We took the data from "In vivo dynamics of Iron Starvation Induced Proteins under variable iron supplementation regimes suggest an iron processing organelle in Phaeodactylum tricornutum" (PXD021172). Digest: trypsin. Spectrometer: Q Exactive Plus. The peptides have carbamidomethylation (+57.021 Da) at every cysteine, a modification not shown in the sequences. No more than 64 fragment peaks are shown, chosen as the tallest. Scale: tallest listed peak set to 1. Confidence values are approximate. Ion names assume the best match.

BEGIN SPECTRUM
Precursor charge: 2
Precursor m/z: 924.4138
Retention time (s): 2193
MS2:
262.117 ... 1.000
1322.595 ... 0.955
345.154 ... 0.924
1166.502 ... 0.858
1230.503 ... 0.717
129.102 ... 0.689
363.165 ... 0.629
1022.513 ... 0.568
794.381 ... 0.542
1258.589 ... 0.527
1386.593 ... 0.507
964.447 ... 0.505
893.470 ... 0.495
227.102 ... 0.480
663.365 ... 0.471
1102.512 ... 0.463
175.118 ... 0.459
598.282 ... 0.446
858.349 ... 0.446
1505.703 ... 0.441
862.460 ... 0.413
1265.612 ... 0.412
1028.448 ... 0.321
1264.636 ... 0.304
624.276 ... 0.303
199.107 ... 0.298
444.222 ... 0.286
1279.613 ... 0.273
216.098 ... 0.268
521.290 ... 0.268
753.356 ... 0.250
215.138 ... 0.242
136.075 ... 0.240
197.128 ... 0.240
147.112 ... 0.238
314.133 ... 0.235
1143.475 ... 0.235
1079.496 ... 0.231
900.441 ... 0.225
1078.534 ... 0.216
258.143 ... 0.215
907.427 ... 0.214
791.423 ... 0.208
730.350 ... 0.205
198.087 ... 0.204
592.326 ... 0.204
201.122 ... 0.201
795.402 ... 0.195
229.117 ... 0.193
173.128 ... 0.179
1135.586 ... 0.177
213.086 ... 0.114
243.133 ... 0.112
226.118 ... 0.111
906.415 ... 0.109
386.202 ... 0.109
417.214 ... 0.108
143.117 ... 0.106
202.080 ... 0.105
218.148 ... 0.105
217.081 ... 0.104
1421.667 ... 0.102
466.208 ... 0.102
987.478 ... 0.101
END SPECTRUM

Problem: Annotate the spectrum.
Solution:
- 175.118: y1
- 466.208: y4
- 624.276: y6
- 858.349: y8
- 1028.448: y10
- 1143.475: y11
- 1230.503: y12
- 1386.593: y14
- 262.117: b2
- 363.165: b3
- 907.427: y9-CH4SO
- 964.447: y10-CH4SO
- 1166.502: y12-CH4SO
- 1322.595: y14-CH4SO
- 1421.667: y15-CH4SO
- 345.154: b3-H2O
- 444.222: b4-H2O
- 258.143: internal-TVG

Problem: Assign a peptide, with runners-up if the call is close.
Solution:
- FNTVGVSDGISM[Oxidation]GTSGM[Oxidation]R (prob. 99%)

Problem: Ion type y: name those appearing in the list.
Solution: y1, y4, y6, y8, y10, y11, y12 and y14.

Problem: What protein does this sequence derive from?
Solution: Dihydroxy-acid/6-phosphogluconate dehydratase N-terminal domain-containing protein (PTTT1_LOCUS13352, A0A8J9X4X7), residues 66 to 83.